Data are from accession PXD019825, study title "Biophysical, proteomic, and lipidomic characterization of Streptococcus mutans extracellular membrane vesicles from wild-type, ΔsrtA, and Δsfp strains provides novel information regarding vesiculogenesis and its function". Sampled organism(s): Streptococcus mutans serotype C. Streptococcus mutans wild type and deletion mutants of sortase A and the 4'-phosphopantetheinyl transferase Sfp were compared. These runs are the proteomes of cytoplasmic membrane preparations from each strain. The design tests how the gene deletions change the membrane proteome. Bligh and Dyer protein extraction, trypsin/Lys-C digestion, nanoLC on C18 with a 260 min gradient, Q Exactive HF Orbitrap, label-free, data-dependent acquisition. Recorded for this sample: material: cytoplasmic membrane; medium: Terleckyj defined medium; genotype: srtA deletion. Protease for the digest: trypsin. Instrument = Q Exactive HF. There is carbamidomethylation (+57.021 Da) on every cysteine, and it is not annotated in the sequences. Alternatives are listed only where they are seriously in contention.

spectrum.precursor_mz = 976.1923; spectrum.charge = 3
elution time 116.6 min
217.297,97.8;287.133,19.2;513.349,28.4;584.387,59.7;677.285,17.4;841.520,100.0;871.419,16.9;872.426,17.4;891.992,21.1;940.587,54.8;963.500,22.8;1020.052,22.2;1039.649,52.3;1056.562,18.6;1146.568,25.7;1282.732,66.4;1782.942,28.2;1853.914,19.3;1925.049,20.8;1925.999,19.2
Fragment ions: y4+ (513.349), y5+ (584.387), y8+ (841.520), y9+ (940.587), y10+ (1039.649), y12+ (1282.732), y18+ (1782.942), y18++ (891.992), y20+ (1925.049), b3+ (287.133), b7+ (677.285), b9-H2O+ (871.419), b9-NH3+ (872.426)
Proposed peptides: {"ASQAGFDLVIAAGGDGTINEVVSGIAPLKR": "90%"}
Modifications: none | Formula: C128H212N36O42 | Error: -0.3 ppm | Share of listed intensity explained: 69% | Backbone bonds with an ion: 10 of 29 | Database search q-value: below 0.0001 | Protein match: Diacylglycerol kinase (IGS65_001005, A0AAX1K3L6) | Protein positions: 58-87 | Stretches of unproven order: A1-Q3, A4-D7, L8-I10, G13-I18, N19-E20, S23-I25, P27-R30